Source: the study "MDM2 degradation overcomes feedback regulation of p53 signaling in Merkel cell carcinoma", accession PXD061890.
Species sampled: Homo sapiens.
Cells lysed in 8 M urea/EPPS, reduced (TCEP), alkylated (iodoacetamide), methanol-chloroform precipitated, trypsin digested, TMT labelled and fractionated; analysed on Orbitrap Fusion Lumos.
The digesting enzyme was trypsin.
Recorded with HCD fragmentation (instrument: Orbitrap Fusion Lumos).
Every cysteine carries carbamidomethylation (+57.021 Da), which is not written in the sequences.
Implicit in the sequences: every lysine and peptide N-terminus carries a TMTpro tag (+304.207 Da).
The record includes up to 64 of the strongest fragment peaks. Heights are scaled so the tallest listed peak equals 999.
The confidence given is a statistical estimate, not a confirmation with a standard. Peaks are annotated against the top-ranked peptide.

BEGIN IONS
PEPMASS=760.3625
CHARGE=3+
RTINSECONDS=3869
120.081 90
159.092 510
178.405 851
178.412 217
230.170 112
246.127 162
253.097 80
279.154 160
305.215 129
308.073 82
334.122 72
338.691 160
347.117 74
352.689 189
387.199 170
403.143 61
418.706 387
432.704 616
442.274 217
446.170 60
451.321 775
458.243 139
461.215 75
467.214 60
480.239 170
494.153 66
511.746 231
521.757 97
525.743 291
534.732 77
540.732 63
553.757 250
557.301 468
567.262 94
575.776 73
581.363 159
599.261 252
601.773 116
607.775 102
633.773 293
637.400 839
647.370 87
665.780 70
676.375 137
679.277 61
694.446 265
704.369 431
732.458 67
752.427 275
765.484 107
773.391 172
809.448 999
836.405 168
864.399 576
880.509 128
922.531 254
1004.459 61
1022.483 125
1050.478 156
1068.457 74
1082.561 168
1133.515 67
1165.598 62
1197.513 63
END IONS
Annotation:
F immonium: 120.081
W immonium: 159.092
b2++: 279.154
tag ion: 305.215
internal M[+15.9949]C: 308.073
internal WM[+15.9949]: 334.122
internal CW: 347.117
b3++: 352.689
b4++: 432.704
b1: 442.274
internal CLGD: 446.170
y1: 451.321
internal CWM[+15.9949]: 494.153
b5++: 525.743
b2: 557.301
b6++: 599.261
y2: 637.400
a3: 676.375
b7++: 679.277
b3: 704.369
y3: 752.427
y4: 809.448
a4: 836.405
b4: 864.399
y5: 922.531
a5: 1022.483
b5: 1050.478
y6: 1082.561
b6-CH4SO: 1133.515
y7-CH4SO: 1165.598
b6: 1197.513
ID: HDFCWM[+15.9949]CLGDWK (99%)
Formula: C90[13C]14H149N21[15N]4O26S3; Bond coverage: 11 of 11; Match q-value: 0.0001; Protein match: E3 ubiquitin-protein ligase ARIH2 (ARIH2, O95376); Taxon: Homo sapiens; Neutral mass: 2278.066 Da; Residues the ladder does not order: none